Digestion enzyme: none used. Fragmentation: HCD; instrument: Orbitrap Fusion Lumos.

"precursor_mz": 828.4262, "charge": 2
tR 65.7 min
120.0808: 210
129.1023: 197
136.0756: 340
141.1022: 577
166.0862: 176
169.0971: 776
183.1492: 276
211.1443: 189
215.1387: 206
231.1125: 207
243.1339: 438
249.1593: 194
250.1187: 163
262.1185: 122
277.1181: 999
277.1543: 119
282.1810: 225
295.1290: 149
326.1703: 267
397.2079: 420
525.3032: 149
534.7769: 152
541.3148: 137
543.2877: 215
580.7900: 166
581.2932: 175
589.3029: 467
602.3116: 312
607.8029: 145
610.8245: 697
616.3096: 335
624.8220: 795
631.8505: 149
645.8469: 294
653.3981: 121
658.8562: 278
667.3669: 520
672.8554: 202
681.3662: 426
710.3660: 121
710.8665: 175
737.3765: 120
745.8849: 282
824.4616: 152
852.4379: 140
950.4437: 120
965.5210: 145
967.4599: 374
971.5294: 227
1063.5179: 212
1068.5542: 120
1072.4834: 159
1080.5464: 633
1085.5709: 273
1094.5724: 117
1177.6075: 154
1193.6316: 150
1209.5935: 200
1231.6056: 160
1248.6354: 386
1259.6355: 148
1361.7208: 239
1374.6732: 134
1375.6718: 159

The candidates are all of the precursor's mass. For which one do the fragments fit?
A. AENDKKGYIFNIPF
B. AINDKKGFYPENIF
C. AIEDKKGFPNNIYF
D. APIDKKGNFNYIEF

D fits best.

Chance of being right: 0.99
Fragment matches: y(1) = 166.0862; y(2) = 295.1290; y(10) = 1259.6355; y(11) = 1374.6732; b(2) = 169.0971; b(3) = 282.1810; b(4) = 397.2079; b(5) = 525.3032; b(6) = 653.3981; b(8) = 824.4616; b(9) = 971.5294; b(10) = 1085.5709; b(10)(2+) = 543.2877; b(11) = 1248.6354; b(11)(2+) = 624.8220; b(12) = 1361.7208; b(12)(2+) = 681.3662; b(13)(2+) = 745.8849; y(2)-H2O = 277.1181; b(10)-NH3 = 1068.5542; b(10)-NH3(2+) = 534.7769; b(11)-NH3 = 1231.6056; b(11)-NH3(2+) = 616.3096; b(12)-NH3(2+) = 672.8554; b(13)-NH3(2+) = 737.3765; a(2) = 141.1022; PI-CO internal = 183.1492; PI internal = 211.1443; IE-CO internal = 215.1387; IE internal = 243.1339; YI-CO internal = 249.1593; NF internal = 262.1185; YI internal = 277.1543; PID internal = 326.1703; imm(F) = 120.0808; imm(Y) = 136.0756; y(11) iso1 = 1375.6718